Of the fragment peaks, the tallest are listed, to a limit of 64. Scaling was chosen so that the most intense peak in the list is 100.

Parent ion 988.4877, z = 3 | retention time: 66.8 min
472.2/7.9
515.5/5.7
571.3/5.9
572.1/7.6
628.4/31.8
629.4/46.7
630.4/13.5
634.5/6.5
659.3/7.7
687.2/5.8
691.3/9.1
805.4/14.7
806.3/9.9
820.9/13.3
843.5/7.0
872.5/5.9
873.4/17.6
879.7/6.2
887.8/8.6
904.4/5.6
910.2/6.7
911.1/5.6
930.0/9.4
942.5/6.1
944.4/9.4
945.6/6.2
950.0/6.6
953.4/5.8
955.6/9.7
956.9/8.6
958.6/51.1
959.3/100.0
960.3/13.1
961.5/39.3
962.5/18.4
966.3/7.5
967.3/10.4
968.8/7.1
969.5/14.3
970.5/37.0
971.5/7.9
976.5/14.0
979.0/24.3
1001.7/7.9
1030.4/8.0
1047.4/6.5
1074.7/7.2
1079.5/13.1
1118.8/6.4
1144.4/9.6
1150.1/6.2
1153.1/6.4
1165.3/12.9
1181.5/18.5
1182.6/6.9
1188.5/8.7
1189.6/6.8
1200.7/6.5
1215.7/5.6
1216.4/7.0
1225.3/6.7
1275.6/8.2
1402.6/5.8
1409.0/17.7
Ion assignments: 634.5 is y6, 691.3 is y7 +G, 805.4 is y8 +N, 904.4 is y9 +V, 961.5 is y10 +G, 1074.7 is y11 +L, 959.3 is y18 2+, 1153.1 is y22 2+, 1181.5 is y23 2+ +G, 1225.3 is y24 2+ +S, 659.3 is b7, 976.5 is b10 +PGY, 1047.4 is b11 +A, 1402.6 is b14 +NQI, 887.8 is b17 2+ +DAW, 944.4 is y10-NH3, 1030.4 is b20 2+ or b11-NH3, 806.3 is y8 M+1, 962.5 is y10 M+1
Leading candidate: ADTNLSGPGYANQIDAWN[Deamidated]LGVNGGLM[Oxidation]GIK (tentative, 40%) / ADTNLSGPGYANQIDAWNLGVNGGLM[Oxidation]GIK at M+1 (tentative, 40%)
The extra dalton could be deamidation or an isotope peak.
Protein: Porin (BAE27_08655, A0A1E7YM41) | Measured neutral mass: 2962.441 Da

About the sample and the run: The sample was obtained from Acidithiobacillus caldus. Recorded for this sample: strain: DSM 8584; genome: GCF_000175575.2; setting: axenic continuous culture, 38 °C; medium: Mackintosh basal salt medium with 5 mM potassium tetrathionate, pH 2.0. The proteins were cleaved with trypsin. The measurements used LTQ Orbitrap Elite as the mass spectrometer and CID for fragmentation. Fragment m/z values are accurate only to about 0.5.